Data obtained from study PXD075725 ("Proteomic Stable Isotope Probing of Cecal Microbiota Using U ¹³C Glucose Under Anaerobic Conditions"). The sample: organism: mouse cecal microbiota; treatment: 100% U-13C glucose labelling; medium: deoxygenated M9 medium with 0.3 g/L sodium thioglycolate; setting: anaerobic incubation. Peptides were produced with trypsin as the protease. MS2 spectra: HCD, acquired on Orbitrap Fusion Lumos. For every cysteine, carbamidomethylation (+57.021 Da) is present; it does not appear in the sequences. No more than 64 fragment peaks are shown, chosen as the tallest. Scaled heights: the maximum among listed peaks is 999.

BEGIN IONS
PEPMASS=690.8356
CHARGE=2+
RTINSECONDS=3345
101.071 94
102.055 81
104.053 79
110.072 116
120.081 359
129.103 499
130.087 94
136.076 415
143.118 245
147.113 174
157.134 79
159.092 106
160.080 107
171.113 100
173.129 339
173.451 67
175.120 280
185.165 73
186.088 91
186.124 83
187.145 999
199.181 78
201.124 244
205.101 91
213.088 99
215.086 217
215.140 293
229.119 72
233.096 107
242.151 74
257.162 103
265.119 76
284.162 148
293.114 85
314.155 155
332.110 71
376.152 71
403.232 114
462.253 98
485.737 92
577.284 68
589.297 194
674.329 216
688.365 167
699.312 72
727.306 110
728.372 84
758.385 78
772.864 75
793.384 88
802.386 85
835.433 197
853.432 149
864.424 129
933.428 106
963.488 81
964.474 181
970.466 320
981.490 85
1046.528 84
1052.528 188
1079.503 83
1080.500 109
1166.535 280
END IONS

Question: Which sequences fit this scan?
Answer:
1. TLSDEFVADIDR - very strong, 99%

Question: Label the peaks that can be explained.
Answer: 102.055 is immonium E, 120.081 is immonium F, 175.120 is y1+, 187.145 is a2+, 215.140 is b2+, 284.162 is b3-H2O+, 332.110 is SDE internal, 403.232 is y3+, 589.297 is y5+, 688.365 is y6+, 835.433 is y7+, 964.474 is y8+, 1079.503 is y9+, 1080.500 is y9+ iso1, 1166.535 is y10+

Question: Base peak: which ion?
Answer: The signal at m/z 187.145 is annotated a2+: the first 2 residues (TL), charge 1+, minus CO.

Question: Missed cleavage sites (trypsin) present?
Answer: The peptide contains none.